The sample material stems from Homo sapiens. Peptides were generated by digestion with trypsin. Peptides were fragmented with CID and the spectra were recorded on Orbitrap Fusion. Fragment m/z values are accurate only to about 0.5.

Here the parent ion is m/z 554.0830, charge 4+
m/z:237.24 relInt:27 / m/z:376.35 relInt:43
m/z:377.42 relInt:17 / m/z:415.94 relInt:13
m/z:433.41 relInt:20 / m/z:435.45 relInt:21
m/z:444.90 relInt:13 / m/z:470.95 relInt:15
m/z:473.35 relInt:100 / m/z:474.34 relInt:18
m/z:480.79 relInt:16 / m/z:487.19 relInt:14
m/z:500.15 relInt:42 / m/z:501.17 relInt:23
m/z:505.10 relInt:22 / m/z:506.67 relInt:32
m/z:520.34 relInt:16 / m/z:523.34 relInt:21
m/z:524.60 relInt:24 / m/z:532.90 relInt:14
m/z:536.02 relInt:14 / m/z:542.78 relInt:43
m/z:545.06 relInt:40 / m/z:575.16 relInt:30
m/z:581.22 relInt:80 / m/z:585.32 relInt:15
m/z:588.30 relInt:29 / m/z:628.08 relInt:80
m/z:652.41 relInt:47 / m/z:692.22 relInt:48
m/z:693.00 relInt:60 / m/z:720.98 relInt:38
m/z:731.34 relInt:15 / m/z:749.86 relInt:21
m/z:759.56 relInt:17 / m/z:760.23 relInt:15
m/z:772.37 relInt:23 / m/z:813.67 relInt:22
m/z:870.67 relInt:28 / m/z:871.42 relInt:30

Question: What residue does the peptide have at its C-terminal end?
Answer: Lysine (K).

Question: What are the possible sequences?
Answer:
#1 (tmt)-K(tmt)PALVSTVEGGQDPK(tmt) (confidence 99%)

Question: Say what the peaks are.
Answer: 237.24 = y2++, 376.35 = y1+, 415.94 = y6++, 473.35 = y2+, 474.34 = y2+ isotope, 588.30 = y3+, 628.08 = b8++, 692.22 = b9++, 720.98 = b10++, 749.86 = b11++, 813.67 = b12++, 871.42 = b13++

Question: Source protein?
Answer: Protein RRP5 homolog (PDCD11, Q14690), residues 707 to 721.

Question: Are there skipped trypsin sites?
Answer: None.